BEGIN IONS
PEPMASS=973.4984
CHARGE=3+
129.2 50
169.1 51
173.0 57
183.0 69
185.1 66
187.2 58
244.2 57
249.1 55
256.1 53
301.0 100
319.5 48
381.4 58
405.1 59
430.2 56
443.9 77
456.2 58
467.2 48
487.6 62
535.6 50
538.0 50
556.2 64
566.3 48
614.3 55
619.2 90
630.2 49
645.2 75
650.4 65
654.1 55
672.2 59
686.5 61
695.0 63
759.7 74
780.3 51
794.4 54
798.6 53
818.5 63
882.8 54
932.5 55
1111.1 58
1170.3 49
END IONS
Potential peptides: none found
Measured neutral mass: 2917.473 Da

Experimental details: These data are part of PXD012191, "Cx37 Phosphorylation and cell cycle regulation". organism=Mus musculus. Sample details: strain: iRin37-WT (rat insulinoma cell line); material: cells, immunoprecipitated Cx37 gel band; genotype: doxycycline-inducible wild type Cx37; time: 24 h doxycycline induction; extract: Cx37 immunoprecipitation, in-gel trypsin digest. Acquired on Orbitrap Fusion Lumos. MS2 resolution: low (0.5 m/z tolerance).